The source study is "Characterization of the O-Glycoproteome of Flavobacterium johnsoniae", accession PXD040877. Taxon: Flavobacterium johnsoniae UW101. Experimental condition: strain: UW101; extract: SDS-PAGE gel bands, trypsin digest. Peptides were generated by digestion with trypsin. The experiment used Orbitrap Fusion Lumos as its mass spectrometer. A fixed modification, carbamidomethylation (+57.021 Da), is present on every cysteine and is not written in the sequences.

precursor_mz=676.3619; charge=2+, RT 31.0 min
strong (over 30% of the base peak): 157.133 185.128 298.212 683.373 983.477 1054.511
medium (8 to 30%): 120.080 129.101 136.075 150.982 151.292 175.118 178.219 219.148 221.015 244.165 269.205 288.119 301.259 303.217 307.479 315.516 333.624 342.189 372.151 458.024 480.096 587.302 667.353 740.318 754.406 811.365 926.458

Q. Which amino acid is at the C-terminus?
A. Lysine [K].

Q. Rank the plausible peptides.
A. ALLAGGDAPAAEAPK
Match confidence: 0.99

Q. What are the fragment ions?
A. y11 = 983.477, b2 = 185.128, y12 = 1054.511, a2 = 157.133, b3 = 298.212, y7 = 683.373, y8 = 754.406, y1-18 = 129.101, y2 = 244.165, y10 = 926.458, prec-18^2 = 667.353, y7^2 = 342.189

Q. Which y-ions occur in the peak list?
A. y2, y7, y8, y10, y11 and y12.

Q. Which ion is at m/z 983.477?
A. The m/z 983.477 peak is y11, meaning the last 11 residues (GGDAPAAEAPK), charge 1+.

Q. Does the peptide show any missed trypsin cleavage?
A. None.